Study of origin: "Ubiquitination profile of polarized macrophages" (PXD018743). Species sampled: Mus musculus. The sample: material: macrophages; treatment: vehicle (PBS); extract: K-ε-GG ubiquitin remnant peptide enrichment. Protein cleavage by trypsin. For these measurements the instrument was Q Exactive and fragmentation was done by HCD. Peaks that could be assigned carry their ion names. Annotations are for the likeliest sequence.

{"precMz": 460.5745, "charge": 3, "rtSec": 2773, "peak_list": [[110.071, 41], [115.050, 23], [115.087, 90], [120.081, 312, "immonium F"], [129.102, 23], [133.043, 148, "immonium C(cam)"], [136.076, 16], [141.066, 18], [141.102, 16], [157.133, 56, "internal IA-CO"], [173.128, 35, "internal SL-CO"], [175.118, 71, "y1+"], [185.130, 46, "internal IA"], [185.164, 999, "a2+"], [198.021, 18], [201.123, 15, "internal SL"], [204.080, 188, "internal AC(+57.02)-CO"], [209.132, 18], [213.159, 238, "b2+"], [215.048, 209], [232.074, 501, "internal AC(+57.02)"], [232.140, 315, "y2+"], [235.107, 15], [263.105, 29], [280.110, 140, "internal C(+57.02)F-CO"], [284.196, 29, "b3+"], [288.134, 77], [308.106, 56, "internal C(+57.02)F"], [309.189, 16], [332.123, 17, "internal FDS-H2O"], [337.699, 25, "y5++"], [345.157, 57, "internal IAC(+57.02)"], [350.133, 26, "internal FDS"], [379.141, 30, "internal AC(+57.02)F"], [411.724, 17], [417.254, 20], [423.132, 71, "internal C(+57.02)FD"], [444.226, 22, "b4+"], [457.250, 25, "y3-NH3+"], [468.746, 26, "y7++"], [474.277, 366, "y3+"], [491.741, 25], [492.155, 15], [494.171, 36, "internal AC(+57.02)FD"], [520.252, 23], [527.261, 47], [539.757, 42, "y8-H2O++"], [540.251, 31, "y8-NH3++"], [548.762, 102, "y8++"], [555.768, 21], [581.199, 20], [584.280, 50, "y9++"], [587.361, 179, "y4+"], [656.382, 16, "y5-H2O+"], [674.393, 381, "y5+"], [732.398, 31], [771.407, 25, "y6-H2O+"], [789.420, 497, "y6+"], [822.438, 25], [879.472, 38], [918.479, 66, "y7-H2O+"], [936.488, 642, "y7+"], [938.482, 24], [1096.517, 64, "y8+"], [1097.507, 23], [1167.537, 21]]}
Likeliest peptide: VIAC(+57.02)FDSLK(+114.04)GR
Assignment confidence: firm, 99%
PTMs: carbamidomethylation on C4 and a diglycine remnant of ubiquitin on K9
Theoretical neutral mass: 1378.7027 Da
Mass error: -0.8 ppm
Explained intensity: 86%
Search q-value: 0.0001
Neutral mass: 1378.702 Da